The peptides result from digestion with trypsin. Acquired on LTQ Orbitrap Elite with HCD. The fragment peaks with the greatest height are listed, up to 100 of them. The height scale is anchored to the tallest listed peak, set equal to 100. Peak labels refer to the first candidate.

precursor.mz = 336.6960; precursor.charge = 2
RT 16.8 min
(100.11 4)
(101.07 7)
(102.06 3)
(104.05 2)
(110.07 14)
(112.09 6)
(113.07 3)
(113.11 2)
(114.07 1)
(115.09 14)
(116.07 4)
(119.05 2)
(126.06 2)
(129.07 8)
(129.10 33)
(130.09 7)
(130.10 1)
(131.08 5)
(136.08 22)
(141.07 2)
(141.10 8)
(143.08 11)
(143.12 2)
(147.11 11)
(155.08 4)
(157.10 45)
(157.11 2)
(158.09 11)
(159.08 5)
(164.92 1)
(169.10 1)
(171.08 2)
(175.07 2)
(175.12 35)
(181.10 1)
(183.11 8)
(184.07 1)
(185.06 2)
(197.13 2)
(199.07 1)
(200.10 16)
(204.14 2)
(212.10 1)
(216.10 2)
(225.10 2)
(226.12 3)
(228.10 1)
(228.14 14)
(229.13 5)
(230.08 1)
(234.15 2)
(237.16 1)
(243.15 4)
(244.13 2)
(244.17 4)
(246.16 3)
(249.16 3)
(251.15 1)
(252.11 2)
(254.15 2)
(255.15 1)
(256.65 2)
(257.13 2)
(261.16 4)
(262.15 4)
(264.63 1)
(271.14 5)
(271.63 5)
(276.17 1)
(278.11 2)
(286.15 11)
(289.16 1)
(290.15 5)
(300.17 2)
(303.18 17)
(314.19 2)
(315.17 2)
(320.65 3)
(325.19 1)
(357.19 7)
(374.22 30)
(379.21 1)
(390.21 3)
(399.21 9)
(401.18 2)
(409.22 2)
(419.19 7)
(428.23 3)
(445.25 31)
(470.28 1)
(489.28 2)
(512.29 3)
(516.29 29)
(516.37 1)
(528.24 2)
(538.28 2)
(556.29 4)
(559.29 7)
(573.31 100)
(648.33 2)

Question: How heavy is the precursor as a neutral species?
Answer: A neutral mass of 671.377 Da follows from (m/z − 1.00728) × 2.

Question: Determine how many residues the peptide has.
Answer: 8 residues in total.

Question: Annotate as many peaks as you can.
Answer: 175.12 [y1] | 246.16 [y2] | 303.18 [y3] | 374.22 [y4] | 445.25 [y5] | 516.29 [y6] | 573.31 [y7] | 157.10 [b2] | 228.14 [b3] | 157.11 [y1-H2O] | 158.09 [y1-NH3] | 229.13 [y2-NH3] | 286.15 [y3-NH3] | 357.19 [y4-NH3] | 428.23 [y5-NH3] | 556.29 [y7-NH3] | 409.22 [b6-H2O] | 129.10 [a2] | 101.07 [internal-GA-CO] | 115.09 [internal-AA-CO] | 129.07 [internal-GA] | 143.08 [internal-AA] | 200.10 [internal-GAA] | 271.14 [internal-GAAA] | 112.09 [Imm-R-NH3]

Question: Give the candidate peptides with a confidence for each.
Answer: VGAAAGAR [99%]

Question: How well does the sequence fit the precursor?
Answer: A theoretical m/z of 336.6930 puts the error at +8.9 ppm.

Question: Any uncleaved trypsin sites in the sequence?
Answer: No.

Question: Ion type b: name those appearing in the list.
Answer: b2 and b3.